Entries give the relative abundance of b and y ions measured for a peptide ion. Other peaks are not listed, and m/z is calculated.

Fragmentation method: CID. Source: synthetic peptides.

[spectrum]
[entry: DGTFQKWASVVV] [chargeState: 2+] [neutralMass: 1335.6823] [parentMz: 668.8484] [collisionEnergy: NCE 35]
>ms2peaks
217.155 (7) (y(2))
403.255 (2) (y(4))
511.241 (3) (b(9)++)
532.300 (1) (y(9)++)
549.230 (4) (b(5))
560.775 (19) (b(10)++)
582.824 (2) (y(10)++)
610.309 (100) (b(11)++)
611.335 (24) (y(11)++)
660.372 (22) (y(6))
677.325 (2) (b(6))
788.466 (2) (y(7))
863.405 (2) (b(7))
916.525 (2) (y(8))
934.442 (6) (b(8))
1021.474 (3) (b(9))
1120.542 (26) (b(10))
1221.663 (1) (y(11))

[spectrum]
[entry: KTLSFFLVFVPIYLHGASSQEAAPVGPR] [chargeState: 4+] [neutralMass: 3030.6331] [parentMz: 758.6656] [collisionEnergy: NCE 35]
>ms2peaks
263.161 (7) (y(5)++)
329.193 (4) (y(3))
398.719 (1) (y(8)++)
428.262 (2) (y(4))
430.266 (1) (b(4))
468.781 (2) (b(8)++)
525.314 (51) (y(5))
542.315 (9) (b(9)++)
549.781 (1) (y(11)++)
577.334 (6) (b(5))
591.850 (20) (b(10)++)
596.352 (17) (y(6))
617.323 (21) (y(18)+++)
640.376 (3) (b(11)++)
645.369 (2) (b(17)+++)
650.346 (4) (y(19)+++)
667.389 (19) (y(7))
674.380 (3) (b(18)+++)
682.339 (2) (y(14)++)
696.918 (6) (b(12)++)
703.391 (3) (b(19)+++)
724.403 (3) (b(6))
732.392 (2) (y(21)+++)
738.881 (4) (y(15)++)
778.450 (2) (b(13)++)
789.091 (26) (b(21)+++)
796.431 (9) (y(8))
812.770 (34) (b(22)+++)
819.109 (1) (y(23)+++)
820.413 (1) (y(16)++)
834.992 (5) (b(14)++)
836.449 (41) (b(23)+++)
837.487 (11) (b(7))
868.132 (2) (y(24)+++)
868.800 (5) (b(24)+++)
876.955 (4) (y(17)++)
897.143 (1) (y(25)+++)
901.823 (2) (b(25)+++)
903.521 (6) (b(15)++)
920.830 (2) (b(26)+++)
924.490 (3) (y(9))
925.481 (100) (y(18)++)
932.032 (2) (b(16)++)
934.837 (3) (y(26)+++)
936.555 (8) (b(8))
953.181 (2) (b(27)+++)
967.551 (30) (b(17)++)
968.520 (13) (y(27)+++)
975.016 (4) (y(19)++)
1011.522 (14) (y(10))
1048.550 (9) (y(20)++)
1054.583 (12) (b(19)++)
1083.624 (11) (b(9))
1098.554 (2) (y(11))
1118.612 (6) (b(20)++)
1182.692 (14) (b(10))
1218.652 (3) (b(22)++)
1254.170 (12) (b(23)++)

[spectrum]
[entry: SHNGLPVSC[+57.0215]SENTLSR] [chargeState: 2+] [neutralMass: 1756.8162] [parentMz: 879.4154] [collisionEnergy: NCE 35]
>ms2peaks
339.141 (2) (b(3))
396.163 (3) (b(4))
509.247 (28) (b(5))
590.326 (3) (y(5))
625.296 (4) (y(11)++)
705.368 (7) (b(7))
767.370 (2) (y(14)++)
792.400 (2) (b(8))
806.400 (3) (y(7))
835.899 (3) (y(15)++)
952.431 (2) (b(9))
966.431 (5) (y(8))
1053.463 (18) (y(9))
1152.531 (2) (y(10))
1168.505 (2) (b(11))
1249.584 (100) (y(11))
1362.668 (3) (y(12))
1419.690 (10) (y(13))
1496.680 (1) (b(14))
1533.733 (10) (y(14))

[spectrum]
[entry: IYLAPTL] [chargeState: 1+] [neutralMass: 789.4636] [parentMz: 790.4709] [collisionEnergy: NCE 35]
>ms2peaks
233.150 (3) (y(2))
277.155 (8) (b(2))
330.202 (100) (y(3))
390.239 (15) (b(3))
401.239 (17) (y(4))
461.276 (26) (b(4))
514.324 (8) (y(5))
558.329 (5) (b(5))
659.376 (10) (b(6))
677.387 (3) (y(6))

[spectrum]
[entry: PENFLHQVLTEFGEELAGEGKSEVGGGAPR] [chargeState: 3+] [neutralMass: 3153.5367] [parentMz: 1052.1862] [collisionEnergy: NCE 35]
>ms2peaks
341.146 (3) (b(3))
343.209 (1) (y(3))
371.696 (3) (y(8)++)
400.230 (3) (y(4))
415.212 (4) (y(9)++)
457.252 (3) (y(5))
483.246 (3) (b(8)++)
488.214 (9) (b(4))
507.770 (8) (y(11)++)
514.273 (9) (y(6))
539.788 (2) (b(9)++)
572.291 (3) (y(12)++)
590.311 (5) (b(10)++)
600.802 (9) (y(13)++)
601.298 (12) (b(5))
613.342 (18) (y(7))
636.321 (9) (y(14)++)
692.863 (8) (y(15)++)
728.367 (7) (b(12)++)
738.357 (14) (b(6))
742.384 (15) (y(8))
756.878 (3) (b(13)++)
757.384 (12) (y(16)++)
821.399 (15) (b(14)++)
829.416 (40) (y(9))
850.416 (12) (y(18)++)
866.416 (21) (b(7))
885.920 (25) (b(15)++)
923.950 (34) (y(19)++)
942.462 (16) (b(16)++)
957.511 (19) (y(10))
965.484 (28) (b(8))
977.981 (35) (b(17)++)
988.471 (18) (y(20)++)
1006.492 (12) (b(18)++)
1014.533 (54) (y(11))
1038.995 (17) (y(21)++)
1071.013 (2) (b(19)++)
1078.568 (21) (b(9))
1095.537 (39) (y(22)++)
1099.524 (8) (b(20)++)
1143.575 (13) (y(12))
1145.072 (30) (y(23)++)
1163.571 (11) (b(21)++)
1179.616 (10) (b(10))
1200.597 (64) (y(13))
1207.087 (13) (b(22)++)
1209.101 (21) (y(24)++)
1271.634 (38) (y(14))
1277.630 (100) (y(25)++)
1308.658 (32) (b(11))
1321.143 (10) (b(24)++)
1334.172 (24) (y(26)++)
1349.653 (8) (b(25)++)
1378.164 (2) (b(26)++)
1384.718 (15) (y(15))
1406.675 (11) (b(27)++)
1407.707 (20) (y(27)++)
1442.193 (11) (b(28)++)
1455.727 (13) (b(12))
1464.728 (12) (y(28)++)
1490.720 (6) (b(29)++)
1512.748 (5) (b(13))
1513.760 (15) (y(16))
1529.249 (6) (y(29)++)
1641.791 (3) (b(14))
1642.803 (4) (y(17))
1699.825 (8) (y(18))
1770.833 (3) (b(15))
1846.893 (2) (y(19))
1883.917 (1) (b(16))
1954.954 (3) (b(17))